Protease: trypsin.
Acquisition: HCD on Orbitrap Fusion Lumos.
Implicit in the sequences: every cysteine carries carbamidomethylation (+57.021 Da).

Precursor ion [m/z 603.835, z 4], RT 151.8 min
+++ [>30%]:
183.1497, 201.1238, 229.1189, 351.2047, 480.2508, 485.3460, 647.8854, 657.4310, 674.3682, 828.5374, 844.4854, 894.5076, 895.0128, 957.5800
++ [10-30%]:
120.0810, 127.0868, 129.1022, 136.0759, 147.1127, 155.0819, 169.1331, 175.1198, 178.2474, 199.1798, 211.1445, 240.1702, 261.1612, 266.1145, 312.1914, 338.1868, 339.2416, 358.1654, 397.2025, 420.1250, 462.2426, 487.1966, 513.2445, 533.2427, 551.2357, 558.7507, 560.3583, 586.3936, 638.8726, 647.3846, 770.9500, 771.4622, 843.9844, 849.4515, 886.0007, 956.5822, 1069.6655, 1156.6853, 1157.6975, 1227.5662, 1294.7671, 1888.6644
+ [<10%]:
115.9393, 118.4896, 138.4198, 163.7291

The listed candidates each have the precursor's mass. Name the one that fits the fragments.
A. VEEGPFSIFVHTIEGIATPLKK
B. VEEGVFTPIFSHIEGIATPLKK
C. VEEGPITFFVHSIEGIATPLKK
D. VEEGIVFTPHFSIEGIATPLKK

C

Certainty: 0.99
Peak assignments: 201.1238: a2, 229.1189: b2, 485.3460: y4, 657.4310: y6, 894.5076: y16^2, 120.0810: Imm-F, 586.3936: y5, 843.9844: y15^2, 129.1022: y1-H2O, 647.3846: y12^2, 956.5822: y9, 886.0007: y16-NH3^2, 638.8726: y12-NH3^2, 1069.6655: y10, 147.1127: y1, 339.2416: internal-PLK, 358.1654: b3, 312.1914: internal-PIT